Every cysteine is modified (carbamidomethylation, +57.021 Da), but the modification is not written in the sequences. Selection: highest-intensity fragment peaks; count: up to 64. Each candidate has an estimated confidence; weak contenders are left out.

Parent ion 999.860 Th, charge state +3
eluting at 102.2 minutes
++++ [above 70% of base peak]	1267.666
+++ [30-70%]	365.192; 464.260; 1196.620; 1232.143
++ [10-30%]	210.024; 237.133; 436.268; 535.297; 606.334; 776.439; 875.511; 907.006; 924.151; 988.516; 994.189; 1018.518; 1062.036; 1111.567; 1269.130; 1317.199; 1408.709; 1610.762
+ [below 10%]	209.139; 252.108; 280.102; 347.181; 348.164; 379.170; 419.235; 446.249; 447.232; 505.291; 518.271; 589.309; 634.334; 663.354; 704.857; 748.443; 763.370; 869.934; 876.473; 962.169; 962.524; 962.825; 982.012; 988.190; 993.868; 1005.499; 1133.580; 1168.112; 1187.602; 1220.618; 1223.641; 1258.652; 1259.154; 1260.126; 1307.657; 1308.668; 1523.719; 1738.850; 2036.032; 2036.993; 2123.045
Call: LNHVAAGLVSPSLKSDTSSKEIEEAMKR
Posterior probability: 98%
Elemental formula: C127H217N37O44S | Bonds covered: 21 of 27 | Precursor neutral mass: 2996.558 Da | Stretches of unproven order: P11-L13, E21-I22, A25-R28
Labelled peaks: [(505.291, "y_4"), (634.334, "y_5 +E"), (763.370, "y_6 +E"), (1005.499, "y_8 +EI"), (1133.580, "y_9 +K"), (1220.618, "y_10 +S"), (1307.657, "y_11 +S"), (1408.709, "y_12 +T"), (704.857, "y_12(2+)"), (1523.719, "y_13 +D"), (1610.762, "y_14 +S"), (1738.850, "y_15 +K"), (869.934, "y_15(2+)"), (2036.032, "y_18 +PSL"), (1018.518, "y_18(2+)"), (2123.045, "y_19 +S"), (1062.036, "y_19(2+)"), (1111.567, "y_20(2+) +V"), (1168.112, "y_21(2+) +L"), (1196.620, "y_22(2+) +G"), (1232.143, "y_23(2+) +A"), (1267.666, "y_24(2+) +A"), (1317.199, "y_25(2+) +V"), (924.151, "y_26(3+) +H"), (962.169, "y_27(3+) +N"), (365.192, "b_3 +LNH"), (464.260, "b_4 +V"), (535.297, "b_5 +A"), (606.334, "b_6 +A"), (663.354, "b_7 +G"), (776.439, "b_8 +L"), (875.511, "b_9 +V"), (1187.602, "y_22-H2O(2+)"), (1223.641, "y_23-NH3(2+)"), (1258.652, "y_24-H2O(2+)"), (1259.154, "y_24-NH3(2+)"), (1308.668, "y_25-NH3(2+)"), (347.181, "b_3-H2O"), (348.164, "b_3-NH3"), (446.249, "b_4-H2O"), (447.232, "b_4-NH3"), (518.271, "b_5-NH3"), (589.309, "b_6-NH3"), (988.516, "b_20-NH3(2+)"), (436.268, "a_4"), (748.443, "a_8"), (993.868, "parent-H2O(3+)"), (994.189, "parent-NH3(3+)"), (209.139, "int HV-CO"), (237.133, "int HV"), (252.108, "int NH")]

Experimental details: Species in the dataset: Homo sapiens and Mus musculus. The digesting enzyme was trypsin. Data acquired on Q Exactive.